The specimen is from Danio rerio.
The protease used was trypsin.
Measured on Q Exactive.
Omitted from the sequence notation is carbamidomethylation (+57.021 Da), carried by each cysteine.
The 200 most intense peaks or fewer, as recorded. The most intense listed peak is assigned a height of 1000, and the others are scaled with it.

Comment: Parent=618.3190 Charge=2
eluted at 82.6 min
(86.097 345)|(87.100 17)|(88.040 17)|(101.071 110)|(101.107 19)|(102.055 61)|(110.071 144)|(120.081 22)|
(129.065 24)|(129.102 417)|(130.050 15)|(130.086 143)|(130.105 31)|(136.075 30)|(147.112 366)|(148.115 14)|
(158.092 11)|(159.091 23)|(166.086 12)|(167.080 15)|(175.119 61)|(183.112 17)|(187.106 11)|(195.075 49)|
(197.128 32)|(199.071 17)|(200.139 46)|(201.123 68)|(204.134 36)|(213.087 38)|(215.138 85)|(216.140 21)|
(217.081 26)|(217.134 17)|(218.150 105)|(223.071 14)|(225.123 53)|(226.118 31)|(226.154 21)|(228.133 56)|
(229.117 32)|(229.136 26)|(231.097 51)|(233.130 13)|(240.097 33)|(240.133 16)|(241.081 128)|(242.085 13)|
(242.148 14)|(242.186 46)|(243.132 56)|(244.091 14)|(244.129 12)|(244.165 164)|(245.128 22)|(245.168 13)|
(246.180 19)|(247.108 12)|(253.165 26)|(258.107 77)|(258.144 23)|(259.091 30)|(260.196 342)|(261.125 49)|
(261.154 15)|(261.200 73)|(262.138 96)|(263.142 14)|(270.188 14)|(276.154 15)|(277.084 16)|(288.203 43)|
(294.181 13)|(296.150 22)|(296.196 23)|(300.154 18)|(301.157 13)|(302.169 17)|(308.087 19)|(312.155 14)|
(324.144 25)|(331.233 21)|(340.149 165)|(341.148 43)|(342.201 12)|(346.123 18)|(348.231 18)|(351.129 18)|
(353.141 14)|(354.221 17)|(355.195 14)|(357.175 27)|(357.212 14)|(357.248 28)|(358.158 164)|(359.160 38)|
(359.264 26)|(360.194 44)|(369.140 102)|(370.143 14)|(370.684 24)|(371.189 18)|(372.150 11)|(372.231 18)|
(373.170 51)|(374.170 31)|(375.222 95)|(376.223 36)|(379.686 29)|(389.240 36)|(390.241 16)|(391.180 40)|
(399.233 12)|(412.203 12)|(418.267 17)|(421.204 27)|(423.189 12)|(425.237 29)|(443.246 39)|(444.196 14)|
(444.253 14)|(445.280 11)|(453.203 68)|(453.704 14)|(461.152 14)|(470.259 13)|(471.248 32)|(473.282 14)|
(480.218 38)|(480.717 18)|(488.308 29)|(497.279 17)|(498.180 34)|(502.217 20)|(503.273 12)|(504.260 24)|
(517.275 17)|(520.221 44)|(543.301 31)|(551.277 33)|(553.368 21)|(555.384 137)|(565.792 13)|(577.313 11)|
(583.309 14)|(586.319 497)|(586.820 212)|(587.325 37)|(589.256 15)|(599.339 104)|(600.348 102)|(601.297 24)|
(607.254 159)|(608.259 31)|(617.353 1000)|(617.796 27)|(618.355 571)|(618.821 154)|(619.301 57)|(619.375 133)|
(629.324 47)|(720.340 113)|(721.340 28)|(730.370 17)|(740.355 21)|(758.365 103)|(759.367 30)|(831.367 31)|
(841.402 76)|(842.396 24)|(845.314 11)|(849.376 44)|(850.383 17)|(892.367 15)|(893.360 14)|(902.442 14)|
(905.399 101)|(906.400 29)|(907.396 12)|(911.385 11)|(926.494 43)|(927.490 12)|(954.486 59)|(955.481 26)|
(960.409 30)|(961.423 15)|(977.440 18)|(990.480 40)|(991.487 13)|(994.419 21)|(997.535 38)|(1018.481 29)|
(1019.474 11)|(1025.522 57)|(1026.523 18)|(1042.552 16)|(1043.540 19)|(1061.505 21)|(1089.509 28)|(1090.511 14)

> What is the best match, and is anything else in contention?
* LRETEEM[+15.9949]LAK (prob. 99%)

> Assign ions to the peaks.
586.319,p-CH4SO++
129.102,y1-H2O+
147.112,y1+
86.097,Imm-L/I
586.820,p-CH4SO++ iso1
130.086,y1-NH3+
218.150,y2+
758.365,b6+
905.399,b7+
841.402,b7-CH4SO+
453.203,b7++
201.123,y2-NH3+
102.055,Imm-E
954.486,b8-CH4SO+
1025.522,b9-CH4SO+
629.324,b5+
200.139,y2-H2O+
587.325,p-CH4SO++ iso2
130.105,y1-H2O+ iso1
759.367,b6+ iso1
906.400,b7+ iso1
379.686,b6++
1018.481,b8+
955.481,b8-CH4SO+ iso1
253.165,b2-NH3+
370.684,b6-H2O++
331.233,y3+
740.355,b6-H2O+
101.107,Imm-K
371.189,b6-H2O++ iso1
1026.523,b9-CH4SO+ iso1
87.100,Imm-L/I iso1
730.370,a6+
148.115,y1+ iso1
453.704,b7++ iso1
444.196,b7-H2O++
902.442,y8-CH4SO+
907.396,b7+ iso2
399.233,b3+
Likely co-fragmented peptide: EEQELSEEDK [z=2] - b2+ 259.091, y2+ 262.138, y3+ 391.180, y4+ 520.221, y5+ 607.254, y6+ 720.340, y7+ 849.376, y8+ 977.440